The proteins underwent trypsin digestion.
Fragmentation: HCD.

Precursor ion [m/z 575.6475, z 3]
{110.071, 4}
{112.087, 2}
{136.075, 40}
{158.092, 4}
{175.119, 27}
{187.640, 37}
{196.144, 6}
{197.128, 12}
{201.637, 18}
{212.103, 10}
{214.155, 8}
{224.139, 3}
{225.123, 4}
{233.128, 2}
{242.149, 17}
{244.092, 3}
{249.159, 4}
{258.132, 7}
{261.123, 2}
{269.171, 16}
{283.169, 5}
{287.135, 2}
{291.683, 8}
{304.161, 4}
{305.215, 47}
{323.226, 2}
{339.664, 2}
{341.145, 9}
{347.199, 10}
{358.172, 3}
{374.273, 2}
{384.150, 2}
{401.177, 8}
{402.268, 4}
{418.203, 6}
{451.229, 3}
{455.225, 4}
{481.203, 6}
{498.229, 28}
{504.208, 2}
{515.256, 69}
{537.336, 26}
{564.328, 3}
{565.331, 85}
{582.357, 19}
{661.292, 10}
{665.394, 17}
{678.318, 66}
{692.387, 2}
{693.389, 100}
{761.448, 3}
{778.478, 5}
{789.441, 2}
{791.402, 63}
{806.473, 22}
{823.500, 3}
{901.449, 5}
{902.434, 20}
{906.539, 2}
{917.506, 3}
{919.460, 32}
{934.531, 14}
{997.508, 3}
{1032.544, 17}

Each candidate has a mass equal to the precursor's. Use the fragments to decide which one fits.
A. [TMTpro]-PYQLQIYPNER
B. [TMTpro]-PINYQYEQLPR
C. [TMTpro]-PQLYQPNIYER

Option A: [TMTpro]-PYQLQIYPNER. In terms of matched b and y ions, the counts are 15 for A, 2 for B and 7 for C.

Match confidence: 0.99
Fragment annotation: 693.389 = b(3); 565.331 = b(2); 515.256 = y(4); 678.318 = y(5); 791.402 = y(6); 305.215 = tag ion; 136.075 = Y immonium; 919.460 = y(7); 498.229 = y(4)-NH3; 175.119 = y(1); 537.336 = a(2); 806.473 = b(4); 902.434 = y(7)-NH3; 242.149 = internal QL; 665.394 = a(3); 1032.544 = y(8); 934.531 = b(5); 661.292 = y(5)-NH3; 212.103 = internal PN; 341.145 = internal PNE; 401.177 = y(3)-NH3; 214.155 = internal QL-CO; 258.132 = y(4)²⁺; 418.203 = y(3); 778.478 = a(4); 901.449 = y(7)-H2O; 402.268 = b(1); 158.092 = y(1)-NH3; 304.161 = y(2); 917.506 = b(5)-NH3; 244.092 = internal NE; 451.229 = y(7)-H2O²⁺; 287.135 = y(2)-NH3; 112.087 = R-NH3 immonium; 233.128 = internal YP-CO; 261.123 = internal YP; 906.539 = a(5); 374.273 = a(1); 789.441 = b(4)-NH3; 339.664 = y(5)²⁺; 504.208 = internal YPNE